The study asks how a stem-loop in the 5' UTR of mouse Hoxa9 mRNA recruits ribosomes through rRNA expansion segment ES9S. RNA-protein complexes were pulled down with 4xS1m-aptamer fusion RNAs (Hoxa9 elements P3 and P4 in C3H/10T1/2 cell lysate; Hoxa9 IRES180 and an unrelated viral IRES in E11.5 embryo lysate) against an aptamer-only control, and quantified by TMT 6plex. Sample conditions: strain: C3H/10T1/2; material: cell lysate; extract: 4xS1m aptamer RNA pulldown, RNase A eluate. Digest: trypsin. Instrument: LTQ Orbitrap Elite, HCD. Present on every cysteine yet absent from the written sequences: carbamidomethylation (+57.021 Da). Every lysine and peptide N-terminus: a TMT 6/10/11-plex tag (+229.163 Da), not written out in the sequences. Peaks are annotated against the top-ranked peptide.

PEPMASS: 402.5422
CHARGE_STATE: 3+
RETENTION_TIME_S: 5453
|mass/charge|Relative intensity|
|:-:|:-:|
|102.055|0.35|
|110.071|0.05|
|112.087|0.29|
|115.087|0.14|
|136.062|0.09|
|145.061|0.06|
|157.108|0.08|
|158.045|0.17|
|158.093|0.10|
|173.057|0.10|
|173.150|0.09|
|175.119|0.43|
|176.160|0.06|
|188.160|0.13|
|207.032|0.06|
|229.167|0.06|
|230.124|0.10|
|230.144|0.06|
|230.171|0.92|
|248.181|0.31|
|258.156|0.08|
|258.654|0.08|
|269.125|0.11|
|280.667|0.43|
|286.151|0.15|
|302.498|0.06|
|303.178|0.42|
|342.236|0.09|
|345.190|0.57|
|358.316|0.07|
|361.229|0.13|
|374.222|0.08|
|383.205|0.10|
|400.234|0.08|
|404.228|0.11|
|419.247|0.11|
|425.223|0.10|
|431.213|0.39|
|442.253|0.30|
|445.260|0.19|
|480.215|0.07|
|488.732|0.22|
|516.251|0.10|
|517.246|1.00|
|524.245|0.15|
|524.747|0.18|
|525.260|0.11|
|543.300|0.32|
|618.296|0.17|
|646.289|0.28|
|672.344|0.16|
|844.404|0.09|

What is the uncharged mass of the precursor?
Using (m/z − 1.00728) × 3, the mass is 1204.605 Da.

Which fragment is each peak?
175.12 -> y1 +R, 303.18 -> y2 +Q, 230.14 -> y3++ +R, 280.67 -> y4++ +T, 345.19 -> y5++ +E, 431.21 -> y7++ +GD, 517.25 -> b3 +DGD, 646.29 -> b4 +E, 516.25 -> b7++ +TRQ, 157.11 -> y1-H2O, 158.09 -> y1-NH3, 286.15 -> y2-NH3, 442.25 -> y3-NH3, 543.30 -> y4-NH3, 672.34 -> y5-NH3, 374.22 -> a2, 618.30 -> a4, 145.06 -> int GD-CO, 173.06 -> int GD, 258.16 -> int TR, 102.06 -> imm(E), 112.09 -> imm(R-NH3), 230.17 -> tag ion

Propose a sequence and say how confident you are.
DGDETRQR
Confidence: confident
Close rivals: none

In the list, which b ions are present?
b3, b4 and b7.

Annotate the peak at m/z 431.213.
Peak at m/z 431.213, assigned y7++: the last 7 residues (GDETRQR), charge 2+.